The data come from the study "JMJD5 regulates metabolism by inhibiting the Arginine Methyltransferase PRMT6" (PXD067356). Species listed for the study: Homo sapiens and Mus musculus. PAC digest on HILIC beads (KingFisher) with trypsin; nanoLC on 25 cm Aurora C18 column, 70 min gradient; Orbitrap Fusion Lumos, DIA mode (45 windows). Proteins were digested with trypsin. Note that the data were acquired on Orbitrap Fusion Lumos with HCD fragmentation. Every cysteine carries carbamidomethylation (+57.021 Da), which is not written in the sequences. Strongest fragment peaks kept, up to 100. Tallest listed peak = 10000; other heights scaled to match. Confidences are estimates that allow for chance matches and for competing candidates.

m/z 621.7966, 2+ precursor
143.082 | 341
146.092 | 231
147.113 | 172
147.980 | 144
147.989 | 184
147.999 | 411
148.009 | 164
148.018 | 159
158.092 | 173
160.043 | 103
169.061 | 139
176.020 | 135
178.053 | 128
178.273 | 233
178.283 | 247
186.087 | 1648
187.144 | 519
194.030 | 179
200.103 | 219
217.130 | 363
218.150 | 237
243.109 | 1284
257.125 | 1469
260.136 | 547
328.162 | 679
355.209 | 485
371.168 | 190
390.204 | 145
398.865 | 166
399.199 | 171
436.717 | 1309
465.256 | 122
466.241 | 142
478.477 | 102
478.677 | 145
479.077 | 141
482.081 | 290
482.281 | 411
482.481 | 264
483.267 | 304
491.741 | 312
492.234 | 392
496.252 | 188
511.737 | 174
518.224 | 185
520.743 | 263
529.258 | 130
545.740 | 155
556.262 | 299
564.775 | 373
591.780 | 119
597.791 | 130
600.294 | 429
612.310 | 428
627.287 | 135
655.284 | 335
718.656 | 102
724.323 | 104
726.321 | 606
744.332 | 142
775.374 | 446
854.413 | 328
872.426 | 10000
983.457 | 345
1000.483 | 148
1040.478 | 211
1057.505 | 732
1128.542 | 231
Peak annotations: 147.113 y1 +K | 218.150 y2 +A | 355.209 y3 +H | 483.267 y4 +Q | 612.310 y5 +E | 775.374 y6 +Y | 872.426 y7 +P | 436.717 y7(2+) | 1000.483 y8 +Q | 1057.505 y9 +G | 529.258 y9(2+) | 1128.542 y10 +A | 564.775 y10(2+) | 186.087 b2 +[Carbamyl]-AA | 243.109 b3 +G | 371.168 b4 +Q | 465.256 y4-H2O | 466.241 y4-NH3 | 854.413 y7-H2O | 983.457 y8-NH3 | 491.741 y8-H2O(2+) | 492.234 y8-NH3(2+) | 1040.478 y9-NH3 | 520.743 y9-NH3(2+) | 556.262 y10-NH3(2+) | 158.092 a2 | 257.125 int(AGQ) | 518.224 int(QPYE) | 655.284 int(PYEQH) | 726.321 int(PYEQHA)
Call: [Carbamyl]-AAGQPYEQHAK (prob. 85%)
PTMs: carbamylation on the N-terminus; Monoisotopic mass: 1241.5789 Da; Precursor error: -0.2 ppm; Share of listed intensity explained: 73%; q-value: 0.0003; Protein: Cyclin-G-associated kinase (GAK, O14976); Organism: Homo sapiens; Measured neutral mass: 1241.579 Da; Order taken from the database: none